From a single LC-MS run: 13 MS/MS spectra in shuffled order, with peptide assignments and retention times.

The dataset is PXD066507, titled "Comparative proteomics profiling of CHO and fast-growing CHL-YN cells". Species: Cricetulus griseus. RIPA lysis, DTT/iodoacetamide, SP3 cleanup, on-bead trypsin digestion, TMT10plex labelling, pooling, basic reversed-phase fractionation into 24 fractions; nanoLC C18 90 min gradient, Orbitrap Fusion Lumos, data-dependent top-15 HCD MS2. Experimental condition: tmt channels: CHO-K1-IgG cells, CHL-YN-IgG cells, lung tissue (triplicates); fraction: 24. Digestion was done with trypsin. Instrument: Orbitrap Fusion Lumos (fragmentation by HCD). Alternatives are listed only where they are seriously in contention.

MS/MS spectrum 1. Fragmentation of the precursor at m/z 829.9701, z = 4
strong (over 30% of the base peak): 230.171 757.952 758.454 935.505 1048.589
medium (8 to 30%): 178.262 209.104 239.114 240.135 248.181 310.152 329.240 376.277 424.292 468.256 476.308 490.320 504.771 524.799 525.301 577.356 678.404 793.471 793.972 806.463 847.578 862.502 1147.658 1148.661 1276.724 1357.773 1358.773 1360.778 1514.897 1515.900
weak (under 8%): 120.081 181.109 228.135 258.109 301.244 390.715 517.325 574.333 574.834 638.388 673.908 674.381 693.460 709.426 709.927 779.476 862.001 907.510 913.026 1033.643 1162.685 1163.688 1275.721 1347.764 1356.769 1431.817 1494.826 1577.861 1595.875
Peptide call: (tmt)-VFTTQELVQAFTHAPAALEADK(tmt)GGK(tmt) - 99%
Peak annotations: y11(2+) isotope 758.45, y11(2+) 757.95, b6 935.51, cleaved tag 230.17, b7 1048.59, y12(2+) isotope 793.97, y4(2+) 424.29, b8 isotope 1148.66, b8 1147.66, y11 isotope 1515.90, y12(2+) 793.47, b5 806.46, y11 1514.90, internal-HA 209.10, y4 847.58, b4 678.40, b3 577.36, b1 329.24, b9 isotope 1276.72, internal-TH 239.11, y3 490.32, y1 376.28, y13(2+) isotope 862.50, internal-APA 240.14, b2 476.31, internal-THA 310.15, internal-HA-CO 181.11, immonium F 120.08, y6 1033.64, b9 1275.72, y6(2+) 517.33, y7 isotope 1163.69, a1 301.24, y7 1162.69, y13(2+) 862.00, internal-QE 258.11, y10(2+) isotope 709.93, y10(2+) 709.43, y8(2+) 638.39, y9(2+) 673.91, y24(2+) 1494.83, internal-VQ 228.14, a6 907.51
Elution time: 75.5 minutes

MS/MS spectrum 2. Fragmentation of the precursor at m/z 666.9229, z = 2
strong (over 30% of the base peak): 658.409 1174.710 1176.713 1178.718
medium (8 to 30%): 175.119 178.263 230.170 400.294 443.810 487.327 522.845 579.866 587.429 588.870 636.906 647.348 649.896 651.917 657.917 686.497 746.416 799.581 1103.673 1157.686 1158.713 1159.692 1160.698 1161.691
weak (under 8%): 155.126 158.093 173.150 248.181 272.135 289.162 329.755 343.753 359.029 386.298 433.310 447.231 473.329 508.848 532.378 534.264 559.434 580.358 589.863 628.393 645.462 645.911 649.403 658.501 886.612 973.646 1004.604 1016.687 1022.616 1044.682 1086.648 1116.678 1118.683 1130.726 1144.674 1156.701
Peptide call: (tmt)-K(tmt)VISSANR - 99%
Peak annotations: p-NH3(2+) 658.41, cleaved tag 230.17, y1 175.12, b1 587.43, p-H2O(2+) 657.92, y7 746.42, b7(2+) 579.87, b2 686.50, b5(2+) 487.33, b6(2+) 522.85, b4(2+) 443.81, b3 799.58, y6 647.35, b5 973.65, b4 886.61, y2-NH3 272.14, a1 559.43, y5 534.26, b6 1044.68, a6 1016.69, a2 658.50, y4 447.23, y1-NH3 158.09, y2 289.16
Elution time: 26.1 minutes

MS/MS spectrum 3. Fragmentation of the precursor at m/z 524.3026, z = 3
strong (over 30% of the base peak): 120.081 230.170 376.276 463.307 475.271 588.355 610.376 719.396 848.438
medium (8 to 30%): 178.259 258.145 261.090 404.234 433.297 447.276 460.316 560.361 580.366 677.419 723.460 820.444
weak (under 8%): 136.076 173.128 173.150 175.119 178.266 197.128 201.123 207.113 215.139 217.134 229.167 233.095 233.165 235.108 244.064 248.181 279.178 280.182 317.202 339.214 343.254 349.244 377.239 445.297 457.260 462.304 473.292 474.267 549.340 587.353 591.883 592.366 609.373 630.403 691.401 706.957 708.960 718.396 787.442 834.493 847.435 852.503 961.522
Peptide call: (tmt)-SSAIMEIFSK(tmt) - 99%
Peak annotations: b4 588.36, y2 463.31, b6 848.44, y3 610.38, b5 719.40, b3 475.27, cleaved tag 230.17, immonium F 120.08, y1 376.28, a6 820.44, y4 723.46, a4 560.36, a3 447.28, internal-ME 261.09, b2 404.23, b7 961.52, y5 852.50, y3-H2O 592.37, a5 691.40, b1 317.20, internal-FS-CO 207.11, y2-H2O 445.30, y5-H2O 834.49, internal-ME-CO 233.10, b3-H2O 457.26, internal-FS 235.11
Elution time: 71.1 minutes

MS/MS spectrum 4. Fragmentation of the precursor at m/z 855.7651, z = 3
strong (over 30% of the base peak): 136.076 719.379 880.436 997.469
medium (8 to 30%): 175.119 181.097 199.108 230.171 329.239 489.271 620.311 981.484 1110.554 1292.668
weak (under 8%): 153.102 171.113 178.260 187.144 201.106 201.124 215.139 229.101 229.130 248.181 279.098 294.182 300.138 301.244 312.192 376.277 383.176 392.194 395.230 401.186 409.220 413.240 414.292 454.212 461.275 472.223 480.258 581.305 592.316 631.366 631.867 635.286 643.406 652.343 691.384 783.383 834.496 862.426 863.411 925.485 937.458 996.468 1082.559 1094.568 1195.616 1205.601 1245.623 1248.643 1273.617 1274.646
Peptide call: (tmt)-VC(cam)MVYDLYPTLTPMATAYAR - 99%
Peak annotations: b6 997.47, y8 880.44, b4 719.38, immonium Y 136.08, b3 620.31, y12 1292.67, b7 1110.55, b2 489.27, cleaved tag 230.17, y9 981.48, internal-PT-H2O 181.10, b1 329.24, internal-PT 199.11, y1 175.12, a3 592.32, internal-YD 279.10, y10 1094.57, y6 652.34, a4 691.38, internal-PT-CO 171.11, internal-PTL-H2O 294.18, b8 1273.62, y11 1195.62, y7 783.38, internal-PMA 300.14, a1 301.24, a7 1082.56, internal-PM 229.10, y5 581.31, internal-PM-CO 201.11, internal-TPMA 401.19, y8-NH3 863.41, internal-TL 215.14, a8 1245.62, internal-PTL 312.19, internal-PMATA 472.22, internal-PTLT 413.24, y4 480.26, y3 409.22, internal-PMATAY 635.29, a2 461.28, y7(2+) 392.19, internal-TL-CO 187.14, y8-H2O 862.43, y2-NH3 229.13
Elution time: 75.2 minutes

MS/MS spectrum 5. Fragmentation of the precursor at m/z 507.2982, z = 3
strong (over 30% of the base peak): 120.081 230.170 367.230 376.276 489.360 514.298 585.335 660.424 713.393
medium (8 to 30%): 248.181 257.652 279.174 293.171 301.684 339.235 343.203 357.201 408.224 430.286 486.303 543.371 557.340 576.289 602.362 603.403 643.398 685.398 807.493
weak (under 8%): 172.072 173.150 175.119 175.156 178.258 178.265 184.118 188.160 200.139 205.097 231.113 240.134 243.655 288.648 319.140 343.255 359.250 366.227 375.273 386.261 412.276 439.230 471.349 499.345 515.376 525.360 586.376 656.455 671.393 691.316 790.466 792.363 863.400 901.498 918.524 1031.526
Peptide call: (tmt)-HFAQFGNIK(tmt) - 99%
Peak annotations: b1 367.23, y1 376.28, b3 585.34, immonium F 120.08, cleaved tag 230.17, b2 514.30, y4 660.42, b4 713.39, y2 489.36, b2(2+) 257.65, b4(2+) 357.20, b3(2+) 293.17, y3 603.40, y4-NH3 643.40, y5 807.49, a1 339.24, a3 557.34, a2 486.30, a4 685.40, y3-NH3 586.38, y5-NH3 790.47, b1(2+) 184.12, internal-FGN 319.14, y2-H2O 471.35, b7 1031.53, internal-GN 172.07, y1-NH3 359.25, y6-NH3 918.52, internal-FG 205.10
Elution time: 51.4 minutes

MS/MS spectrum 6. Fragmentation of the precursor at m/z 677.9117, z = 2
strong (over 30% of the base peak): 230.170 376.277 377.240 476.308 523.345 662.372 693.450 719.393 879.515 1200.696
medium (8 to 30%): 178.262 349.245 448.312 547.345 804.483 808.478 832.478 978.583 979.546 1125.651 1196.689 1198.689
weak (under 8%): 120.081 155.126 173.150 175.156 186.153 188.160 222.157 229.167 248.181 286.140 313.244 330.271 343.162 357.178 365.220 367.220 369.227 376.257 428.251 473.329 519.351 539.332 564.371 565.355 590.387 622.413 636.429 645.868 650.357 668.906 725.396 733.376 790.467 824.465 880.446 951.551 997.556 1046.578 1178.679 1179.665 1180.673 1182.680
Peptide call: (tmt)-FVADGIFK(tmt) - 99%
Peak annotations: cleaved tag 230.17, y4 693.45, b4 662.37, b1 377.24, y2 523.35, b5 719.39, b2 476.31, y1 376.28, y6 879.52, a1 349.25, b6 832.48, y7 978.58, y5 808.48, a6 804.48, b3 547.35, a2 448.31, b7 979.55, y3 636.43, a7 951.55, p-H2O(2+) 668.91, immonium F 120.08, a3 519.35, internal-VAD 286.14, y5-H2O 790.47, internal-VADG 343.16, internal-ADGI 357.18
Elution time: 65.7 minutes

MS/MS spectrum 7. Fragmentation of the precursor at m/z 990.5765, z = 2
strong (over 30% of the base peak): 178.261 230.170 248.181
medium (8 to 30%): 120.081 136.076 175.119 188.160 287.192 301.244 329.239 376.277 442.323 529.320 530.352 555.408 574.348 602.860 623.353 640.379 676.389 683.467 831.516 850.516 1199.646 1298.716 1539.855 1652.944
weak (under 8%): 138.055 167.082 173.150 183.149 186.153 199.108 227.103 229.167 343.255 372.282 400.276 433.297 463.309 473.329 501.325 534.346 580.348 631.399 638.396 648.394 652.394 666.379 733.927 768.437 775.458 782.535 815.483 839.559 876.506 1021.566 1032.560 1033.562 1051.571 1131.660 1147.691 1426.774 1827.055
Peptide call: (tmt)-GLEFVTSSVPSLASK(tmt) - 99%
Peak annotations: cleaved tag 230.17, y1 376.28, b3 529.32, b4 676.39, y6 831.52, immonium F 120.08, b1 287.19, b2 400.28, a2 372.28, a4 648.39, b5 775.46, y2 463.31, b8-H2O isotope 1033.56, b6 876.51, b8-H2O 1032.56, y3 534.35, a3 501.33
Elution time: 67.4 minutes

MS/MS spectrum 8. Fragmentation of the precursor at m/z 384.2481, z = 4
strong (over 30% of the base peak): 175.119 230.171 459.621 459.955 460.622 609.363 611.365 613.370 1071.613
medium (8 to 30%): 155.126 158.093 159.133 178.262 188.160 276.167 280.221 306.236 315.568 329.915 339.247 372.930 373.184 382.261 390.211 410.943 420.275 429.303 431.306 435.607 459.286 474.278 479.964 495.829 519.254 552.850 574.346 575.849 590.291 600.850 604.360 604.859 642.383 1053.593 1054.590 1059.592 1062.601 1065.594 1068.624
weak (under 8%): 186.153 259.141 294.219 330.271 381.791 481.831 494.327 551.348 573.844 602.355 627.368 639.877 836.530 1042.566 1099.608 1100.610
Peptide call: (tmt)-K(tmt)K(tmt)AENTR - 99%
Peak annotations: cleaved tag 230.17, y1 175.12, y3 390.21, b4(3+) 382.26, y5 590.29, y1-NH3 158.09, b5(3+) 420.28, y3-NH3 373.18, y6(2+) 474.28, y2 276.17, y4 519.25, b3(3+) 339.25, b2(3+) 315.57, b1(2+) 294.22, y2-NH3 259.14
Elution time: 16.2 minutes

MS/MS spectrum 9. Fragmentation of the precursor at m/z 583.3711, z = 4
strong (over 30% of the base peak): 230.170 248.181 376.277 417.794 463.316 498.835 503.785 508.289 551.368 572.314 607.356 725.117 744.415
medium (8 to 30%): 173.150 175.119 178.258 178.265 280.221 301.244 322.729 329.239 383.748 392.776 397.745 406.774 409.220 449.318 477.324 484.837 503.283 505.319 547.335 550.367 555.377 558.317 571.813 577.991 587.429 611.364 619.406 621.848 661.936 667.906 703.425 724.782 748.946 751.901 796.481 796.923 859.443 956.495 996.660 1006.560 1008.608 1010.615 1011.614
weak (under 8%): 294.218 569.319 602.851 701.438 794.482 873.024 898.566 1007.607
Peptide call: (tmt)-K(tmt)GPALAIQSGDK(tmt)TK(tmt) - 99%
Peak annotations: cleaved tag 230.17, b6(2+) 498.84, b5(2+) 463.32, y1 376.28, y3(2+) 417.79, b4(2+) 406.77, y7(2+) 611.36, b7(2+) 555.38, y9(2+) 703.43, y8(2+) 667.91, b8(2+) 619.41, y6(2+) 547.34, b6 996.66, y2 477.32, b1 587.43, b2(2+) 322.73, b11(2+) 748.95, y7-NH3(2+) 602.85, b1(2+) 294.22
Elution time: 41.9 minutes

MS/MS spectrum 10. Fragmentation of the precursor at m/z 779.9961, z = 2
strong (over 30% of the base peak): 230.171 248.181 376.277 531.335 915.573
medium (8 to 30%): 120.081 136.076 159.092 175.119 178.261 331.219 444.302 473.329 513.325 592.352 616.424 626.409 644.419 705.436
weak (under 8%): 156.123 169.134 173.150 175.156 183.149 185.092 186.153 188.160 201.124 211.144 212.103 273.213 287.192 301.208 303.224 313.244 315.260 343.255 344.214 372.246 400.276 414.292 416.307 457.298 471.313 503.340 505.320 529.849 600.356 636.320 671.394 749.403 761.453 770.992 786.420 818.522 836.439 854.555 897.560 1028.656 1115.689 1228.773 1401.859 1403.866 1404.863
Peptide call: (tmt)-TLSIPILSEK(tmt) - 99%
Peak annotations: cleaved tag 230.17, y6 915.57, b3 531.34, y1 376.28, b4 644.42, y3 592.35, b1 331.22, b2 444.30, y4 705.44, a4 616.42, b4-H2O 626.41, b3-H2O 513.33, a1 303.22, a3 503.34, y8 1115.69, y2 505.32, b6 854.56, internal-IP-CO 183.15, internal-IP 211.14, y7 1028.66, y9 1228.77, a2 416.31, internal-LS 201.12, p-H2O(2+) 770.99, y6-H2O 897.56, y5 818.52
Elution time: 68.9 minutes

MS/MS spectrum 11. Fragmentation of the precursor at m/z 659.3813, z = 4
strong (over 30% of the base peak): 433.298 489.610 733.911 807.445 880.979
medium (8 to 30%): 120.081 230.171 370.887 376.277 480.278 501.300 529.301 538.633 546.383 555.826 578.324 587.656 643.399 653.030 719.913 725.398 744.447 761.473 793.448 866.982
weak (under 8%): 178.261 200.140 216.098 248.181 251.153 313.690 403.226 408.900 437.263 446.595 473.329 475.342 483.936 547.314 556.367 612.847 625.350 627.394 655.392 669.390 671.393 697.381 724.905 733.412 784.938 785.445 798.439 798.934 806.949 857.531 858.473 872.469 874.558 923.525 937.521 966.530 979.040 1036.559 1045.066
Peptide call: (tmt)-RDHK(tmt)DNLEFFLTNLGK(tmt) - 99%
Peak annotations: y2 433.30, b8(2+) 733.91, b9(2+) 807.45, b8(3+) 489.61, b10(2+) 880.98, immonium F 120.08, b5(2+) 555.83, y3 546.38, b9(3+) 538.63, cleaved tag 230.17, y1 376.28, y5 761.47, b10(3+) 587.66, b5(3+) 370.89, y5-NH3 744.45, y4-NH3 643.40, b8-NH3(2+) 725.40, b2 501.30, b7(2+) 669.39, b9-NH3(2+) 798.93, b6(2+) 612.85, b11(2+) 937.52, b2(2+) 251.15, internal-TN 216.10, b11(3+) 625.35, b12-H2O(2+) 979.04, b13(2+) 1045.07, b10-NH3(2+) 872.47, b8-H2O(2+) 724.91, y6 874.56, b5-NH3(2+) 547.31, b7(3+) 446.60, y6-NH3 857.53, b9-H2O(2+) 798.44, b6(3+) 408.90, b13-NH3(2+) 1036.56
Elution time: 64.8 minutes

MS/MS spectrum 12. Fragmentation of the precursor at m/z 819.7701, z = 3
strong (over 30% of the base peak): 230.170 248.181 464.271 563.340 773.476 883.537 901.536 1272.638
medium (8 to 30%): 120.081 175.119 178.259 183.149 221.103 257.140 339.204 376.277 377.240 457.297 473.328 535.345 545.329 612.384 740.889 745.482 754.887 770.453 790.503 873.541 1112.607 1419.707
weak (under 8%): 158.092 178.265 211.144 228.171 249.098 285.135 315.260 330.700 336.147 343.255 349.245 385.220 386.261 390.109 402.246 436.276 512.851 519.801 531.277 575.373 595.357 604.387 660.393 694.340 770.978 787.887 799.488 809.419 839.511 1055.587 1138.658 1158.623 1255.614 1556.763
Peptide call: (tmt)-FSVPLQHFC(cam)GGDLGTPIQVR - 99%
Peak annotations: b3 563.34, cleaved tag 230.17, b6 901.54, b2 464.27, b5 773.48, y8 883.54, y12 1272.64, y13 1419.71, y11 1112.61, a3 535.35, internal-PLQ 339.20, y1 175.12, y5 612.38, a6 873.54, y7 770.45, immonium F 120.08, internal-PL-CO 183.15, b1 377.24, a5 745.48, b3-H2O 545.33, internal-HF-CO 257.14, internal-HF 285.14, y5-NH3 595.36, internal-PL 211.14, b7(2+) 519.80, b4 660.39, y14 1556.76, b12(2+) 787.89, y12-NH3 1255.61, y3-NH3 385.22, y10 1055.59, a1 349.25, a2 436.28, internal-C(cam)GGD 390.11, y1-NH3 158.09, y3 402.25
Elution time: 65.1 minutes

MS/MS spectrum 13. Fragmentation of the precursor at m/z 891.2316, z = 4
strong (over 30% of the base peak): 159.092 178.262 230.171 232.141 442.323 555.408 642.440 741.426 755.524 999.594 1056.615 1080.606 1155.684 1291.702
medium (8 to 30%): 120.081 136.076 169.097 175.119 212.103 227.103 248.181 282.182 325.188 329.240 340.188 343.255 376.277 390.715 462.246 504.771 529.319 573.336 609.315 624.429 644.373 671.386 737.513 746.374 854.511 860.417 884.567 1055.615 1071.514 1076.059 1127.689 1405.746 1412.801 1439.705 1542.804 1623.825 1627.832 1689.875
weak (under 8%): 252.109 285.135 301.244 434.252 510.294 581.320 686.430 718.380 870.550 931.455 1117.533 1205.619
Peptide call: (tmt)-VLLSLENGVWAPNLHFHNPNPEIPALLDGR - 99%
Peak annotations: y7 741.43, cleaved tag 230.17, immonium W 159.09, b4 642.44, y10 1080.61, y12 1291.70, y2 232.14, b3 555.41, b5 755.52, b2 442.32, internal-PN 212.10, b6 884.57, y8 854.51, b4-H2O 624.43, b1 329.24, y14 1542.80, y1 175.12, internal-PE 227.10, y13 1405.75, internal-PNLHF 609.32, immonium F 120.08, b5-H2O 737.51, y15 1689.88, internal-AP 169.10, internal-PNLH 462.25, internal-PNLHFH 746.37, y6 644.37, internal-IPA 282.18, y19(2+) 1076.06, internal-PEI 340.19, y5 573.34, internal-PNL 325.19, internal-HN 252.11, internal-HF 285.14, internal-PALLD 510.29, a1 301.24
Elution time: 76.7 minutes